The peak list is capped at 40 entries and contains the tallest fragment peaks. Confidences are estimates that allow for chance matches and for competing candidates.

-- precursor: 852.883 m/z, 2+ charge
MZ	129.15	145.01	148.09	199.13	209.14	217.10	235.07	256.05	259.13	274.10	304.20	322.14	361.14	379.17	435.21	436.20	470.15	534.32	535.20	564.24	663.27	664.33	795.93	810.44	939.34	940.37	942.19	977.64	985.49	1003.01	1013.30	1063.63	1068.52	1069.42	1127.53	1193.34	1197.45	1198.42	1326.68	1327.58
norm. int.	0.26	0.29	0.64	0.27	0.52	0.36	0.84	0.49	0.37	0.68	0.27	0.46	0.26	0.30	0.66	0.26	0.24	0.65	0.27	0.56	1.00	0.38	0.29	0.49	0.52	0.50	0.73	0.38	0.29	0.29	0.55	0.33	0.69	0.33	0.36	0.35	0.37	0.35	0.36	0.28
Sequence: HAILVEFEEEESGSE
Estimated confidence: 99%
Intensity explained: 58%; Precursor neutral mass: 1703.751 Da; Residues the ladder does not order: H1-A2, S12-G13
Peaks accounted for: y1 (148.09) | b2 (209.14) | y2 (235.07) | b3-H2O (304.20) | b3 (322.14) | y4-H2O (361.14) | y4 (379.17) | b4 (435.21) | b4 13C (436.20) | b8++ (470.15) | b5 (534.32) | b5 13C (535.20) | b6 (663.27) | b6 13C (664.33) | b7 (810.44) | b8 (939.34) | b9 (1068.52) | b9 13C (1069.42) | b10 (1197.45) | b10 13C (1198.42) | b11 (1326.68) | b11 13C (1327.58)

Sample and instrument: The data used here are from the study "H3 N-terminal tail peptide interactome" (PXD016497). Source organism: Xenopus laevis. Sample details: material: egg extract; extract: biotinylated H3.3 N-terminal tail peptide pull-down, streptavidin beads. The digestion used trypsin. The fragmentation method was HCD, and the measurements were made on Orbitrap Fusion. Fragments were measured at unit resolution, so match them within 0.5 m/z.